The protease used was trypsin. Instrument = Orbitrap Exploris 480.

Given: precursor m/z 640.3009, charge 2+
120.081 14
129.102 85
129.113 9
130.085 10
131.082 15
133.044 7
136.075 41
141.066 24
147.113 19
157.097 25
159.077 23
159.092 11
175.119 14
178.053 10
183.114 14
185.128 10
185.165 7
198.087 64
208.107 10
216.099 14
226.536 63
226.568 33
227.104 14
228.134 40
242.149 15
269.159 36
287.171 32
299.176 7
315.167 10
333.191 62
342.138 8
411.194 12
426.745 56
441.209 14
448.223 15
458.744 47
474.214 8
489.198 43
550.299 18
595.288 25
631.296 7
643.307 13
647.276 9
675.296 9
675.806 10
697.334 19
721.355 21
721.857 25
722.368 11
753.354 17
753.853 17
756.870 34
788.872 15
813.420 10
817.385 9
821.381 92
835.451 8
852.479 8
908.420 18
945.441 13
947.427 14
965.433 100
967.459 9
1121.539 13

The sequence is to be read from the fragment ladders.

The uncharged mass of the precursor at m/z 640.3009 (2+) is 1278.587 Da.

y ladder (C-terminus first), start = water + proton (19.018):
y1 147.113: +128.095 = K
y2 333.191: +186.078 = W
y3 448.223: +115.032 = D
y4 595.288: +147.065 = F
y6 821.381: +226.093 = a gap, perhaps E + P
y7 908.420: +87.039 = S
y8 965.433: +57.013 = G
y(n) 1121.539: +156.106 = a gap, perhaps R, or G + V
Step from the final y ion to the whole peptide (MH+): 158.06 = a gap, perhaps A + S, or G + T

b series, N-terminal residue first, counted from a proton (1.007):
b2 159.077: +158.070 = a gap, perhaps A + S, or G + T
b3 216.099: +57.022 = G
b4 315.167: +99.068 = V
b(n) 947.427: +632.260 = a gap that this step does not resolve
How far from the last b ion to MH+ minus water? 314.16 = a gap, perhaps K + W, or Q + W

Partial sequence: <gap 158.070>GVGS<gap 226.093>FDWK.

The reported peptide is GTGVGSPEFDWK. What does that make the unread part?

158.070 = GT (calculated 158.069)
226.093 = PE (calculated 226.095)
Peptide mass: 1278.588 Da (calculated).

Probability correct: 0.99
Fragment matches:
mz,ion
120.081,immonium F
129.102,y1-H2O+
130.085,y1-NH3+
131.082,a2+
141.066,b2-H2O+
147.113,y1+
159.077,b2+
159.092,immonium W
198.087,b3-H2O+
216.099,b3+
287.171,a4+
315.167,b4+
333.191,y2+
411.194,y6++
441.209,b6-H2O+
448.223,y3+
474.214,y8-H2O++
489.198,PEFD internal
595.288,y4+
631.296,prec-H2O++
821.381,y6+
908.420,y7+
947.427,b10+
965.433,y8+
1121.539,y10+
Apparently also in the isolation window: HLDLAM(ox)IYQNQDEVGR, charge 3, m/z 639.98; its peaks: y1+ 175.119, b5+ 550.299, b6+ 697.334, y7+ 817.385, y8+ 945.441